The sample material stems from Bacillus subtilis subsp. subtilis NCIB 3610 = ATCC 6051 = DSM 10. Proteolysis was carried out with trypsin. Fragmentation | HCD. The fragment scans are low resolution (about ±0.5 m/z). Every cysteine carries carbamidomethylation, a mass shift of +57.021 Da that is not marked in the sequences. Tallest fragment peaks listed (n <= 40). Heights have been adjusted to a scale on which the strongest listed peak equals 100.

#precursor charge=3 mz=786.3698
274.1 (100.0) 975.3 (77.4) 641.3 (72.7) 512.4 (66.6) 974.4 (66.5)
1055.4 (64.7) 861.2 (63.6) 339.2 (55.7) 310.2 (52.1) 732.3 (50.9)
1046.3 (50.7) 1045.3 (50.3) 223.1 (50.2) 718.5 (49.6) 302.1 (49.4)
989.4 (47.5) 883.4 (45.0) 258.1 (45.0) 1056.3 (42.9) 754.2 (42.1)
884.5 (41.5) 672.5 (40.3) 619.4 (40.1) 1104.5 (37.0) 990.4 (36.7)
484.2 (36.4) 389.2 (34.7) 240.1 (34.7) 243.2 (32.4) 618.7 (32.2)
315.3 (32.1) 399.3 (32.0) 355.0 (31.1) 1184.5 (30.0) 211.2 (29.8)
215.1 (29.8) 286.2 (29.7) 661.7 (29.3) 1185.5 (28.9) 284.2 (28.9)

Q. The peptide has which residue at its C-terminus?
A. Lysine, K.

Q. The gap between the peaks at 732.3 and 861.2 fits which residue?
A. Difference 128.9, in line with glutamate (E) (residue mass 129.0).

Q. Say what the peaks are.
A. 641.3: b5+ | 974.4: y7+ | 1055.4: b9+ | 861.2: y6+ | 310.2: y2+ | 732.3: y5+ | 1045.3: y8+ | 883.4: b7+ | 258.1: a2+ | 1056.3: b9+ 13C | 399.3: b3+ | 1184.5: b10+ | 286.2: b2+

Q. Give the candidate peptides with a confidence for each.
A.
1. ERLIELEGDEQALEDCFYK [almost certain, 99%]

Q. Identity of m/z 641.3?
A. m/z 641.3, ion b5+, the first 5 residues (ERLIE), charge 1+.

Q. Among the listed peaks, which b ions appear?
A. b2, b3, b5, b7, b9 and b10.

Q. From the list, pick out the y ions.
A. y2, y5, y6, y7 and y8.